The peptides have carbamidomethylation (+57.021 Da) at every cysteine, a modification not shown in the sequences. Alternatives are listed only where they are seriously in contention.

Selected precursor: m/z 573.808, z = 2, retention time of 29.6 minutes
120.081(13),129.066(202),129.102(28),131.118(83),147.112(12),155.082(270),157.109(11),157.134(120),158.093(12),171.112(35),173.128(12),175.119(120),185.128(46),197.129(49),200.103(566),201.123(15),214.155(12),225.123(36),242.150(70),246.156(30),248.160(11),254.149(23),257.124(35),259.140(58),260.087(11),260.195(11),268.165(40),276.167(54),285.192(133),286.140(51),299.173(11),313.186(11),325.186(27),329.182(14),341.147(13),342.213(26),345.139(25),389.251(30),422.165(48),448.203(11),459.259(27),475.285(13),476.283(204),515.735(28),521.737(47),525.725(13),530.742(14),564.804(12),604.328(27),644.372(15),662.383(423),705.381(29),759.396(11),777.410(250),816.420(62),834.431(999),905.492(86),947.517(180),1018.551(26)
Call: AGALGDSVSITR, 99%
Mods: none | Chemical formula: C47H83N15O18 | Intensity explained: 78% | Backbone bonds with an ion: 9 of 11 | Protein: Large ribosomal subunit protein eL22y (RPL22C, Q9FE58) | Location: 50-61 | Species: Arabidopsis thaliana | Observed mass: 1145.601 Da | Order not shown by the fragments: A1-G2, S7-V8
Interpreted peaks: 129.066 = b2; 157.109 = y1-18; 157.134 = int AL-28; 158.093 = y1-17; 171.112 = int LG; 173.128 = int SI-28; 175.119 = y1; 185.128 = int AL; 200.103 = b3; 201.123 = int SI; 242.150 = int GAL; 259.140 = y2-17; 260.087 = int GDS; 276.167 = y2; 285.192 = a4; 286.140 = int LGD; 299.173 = int GALG; 313.186 = b4; 389.251 = y3; 459.259 = y4-17; 476.283 = y4; 564.804 = precursor-18(2+); 644.372 = y6-18; 662.383 = y6; 759.396 = y7-18; 777.410 = y7; 816.420 = y8-18; 834.431 = y8; 947.517 = y9; 1018.551 = y10

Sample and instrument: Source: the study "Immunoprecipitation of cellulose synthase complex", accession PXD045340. The sample was sourced from Arabidopsis thaliana. 10-day-old seedlings homogenised in Co-IP buffer; 5 mg protein incubated with GFP-Trap A beads, washed, on-bead trypsin digestion with DTT reduction and iodoacetamide alkylation; LC-MS/MS on Q Exactive; Proteome Discoverer 2.4 search. Sample details: material: seedlings; genotype: expressing LTi6b-GFP; treatment: control bait LTi6b-GFP; time: 10 days old; extract: GFP-Trap immunoprecipitation, on-bead trypsin digest. Protease for the digest: trypsin. These are HCD spectra acquired on Q Exactive.